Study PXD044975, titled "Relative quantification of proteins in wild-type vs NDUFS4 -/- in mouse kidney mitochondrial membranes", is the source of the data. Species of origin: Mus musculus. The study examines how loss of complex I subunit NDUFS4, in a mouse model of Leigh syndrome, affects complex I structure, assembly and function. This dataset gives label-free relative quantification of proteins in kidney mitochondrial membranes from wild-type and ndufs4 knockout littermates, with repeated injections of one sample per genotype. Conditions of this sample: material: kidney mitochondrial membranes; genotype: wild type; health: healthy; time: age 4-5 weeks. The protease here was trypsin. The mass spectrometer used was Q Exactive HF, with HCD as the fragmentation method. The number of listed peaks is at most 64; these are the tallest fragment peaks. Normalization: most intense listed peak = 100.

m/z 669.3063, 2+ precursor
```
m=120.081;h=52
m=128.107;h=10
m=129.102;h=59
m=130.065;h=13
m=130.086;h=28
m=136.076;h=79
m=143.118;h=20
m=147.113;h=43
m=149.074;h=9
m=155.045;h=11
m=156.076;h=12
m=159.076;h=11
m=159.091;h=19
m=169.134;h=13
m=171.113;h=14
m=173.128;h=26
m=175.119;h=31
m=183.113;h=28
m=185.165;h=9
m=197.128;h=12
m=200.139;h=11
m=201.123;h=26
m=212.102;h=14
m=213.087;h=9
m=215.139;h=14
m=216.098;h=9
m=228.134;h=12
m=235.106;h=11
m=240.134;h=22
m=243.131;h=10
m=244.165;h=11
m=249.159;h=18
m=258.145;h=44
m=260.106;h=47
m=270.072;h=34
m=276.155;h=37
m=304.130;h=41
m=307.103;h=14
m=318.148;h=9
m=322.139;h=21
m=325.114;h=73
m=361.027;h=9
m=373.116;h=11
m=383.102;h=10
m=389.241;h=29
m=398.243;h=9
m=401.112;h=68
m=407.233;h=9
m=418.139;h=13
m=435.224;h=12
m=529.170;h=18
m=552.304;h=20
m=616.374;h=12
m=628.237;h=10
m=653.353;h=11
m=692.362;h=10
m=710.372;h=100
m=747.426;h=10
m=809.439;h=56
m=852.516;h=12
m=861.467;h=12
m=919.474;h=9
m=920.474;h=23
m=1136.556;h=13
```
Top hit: GN[-17.0265]DMQVGTYIEK
Match confidence: favoured
Measured neutral mass: 1336.598 Da
Peak annotations:
```
m=120.081;h=52 [?]
m=128.107;h=10 [?]
m=129.102;h=59 [y1-H2O]
m=130.065;h=13 [?]
m=130.086;h=28 [y1-NH3]
m=136.076;h=79 [immonium Y]
m=143.118;h=20 [?]
m=147.113;h=43 [y1]
m=149.074;h=9 [?]
m=155.045;h=11 [b2]
m=156.076;h=12 [?]
m=159.076;h=11 [GT internal]
m=159.091;h=19 [?]
m=169.134;h=13 [?]
m=171.113;h=14 [?]
m=173.128;h=26 [?]
m=175.119;h=31 [?]
m=183.113;h=28 [?]
m=185.165;h=9 [?]
m=197.128;h=12 [?]
m=200.139;h=11 [QV-CO internal]
m=201.123;h=26 [?]
m=212.102;h=14 [?]
m=213.087;h=9 [?]
m=215.139;h=14 [?]
m=216.098;h=9 [?]
m=228.134;h=12 [QV internal]
m=235.106;h=11 [?]
m=240.134;h=22 [?]
m=243.131;h=10 [?]
m=244.165;h=11 [?]
m=249.159;h=18 [?]
m=258.145;h=44 [y2-H2O]
m=260.106;h=47 [MQ internal]
m=270.072;h=34 [b3]
m=276.155;h=37 [y2]
m=304.130;h=41 [GTY-H2O internal]
m=307.103;h=14 [?]
m=318.148;h=9 [?]
m=322.139;h=21 [GTY internal]
m=325.114;h=73 [?]
m=361.027;h=9 [?]
m=373.116;h=11 [a4]
m=383.102;h=10 [b4-H2O]
m=389.241;h=29 [y3]
m=398.243;h=9 [?]
m=401.112;h=68 [b4]
m=407.233;h=9 [?]
m=418.139;h=13 [?]
m=435.224;h=12 [GTYI internal]
m=529.170;h=18 [b5]
m=552.304;h=20 [y4]
m=616.374;h=12 [?]
m=628.237;h=10 [b6]
m=653.353;h=11 [y5]
m=692.362;h=10 [y6-H2O]
m=710.372;h=100 [y6]
m=747.426;h=10 [?]
m=809.439;h=56 [y7]
m=852.516;h=12 [?]
m=861.467;h=12 [?]
m=919.474;h=9 [?]
m=920.474;h=23 [y8-NH3]
m=1136.556;h=13 [?]
```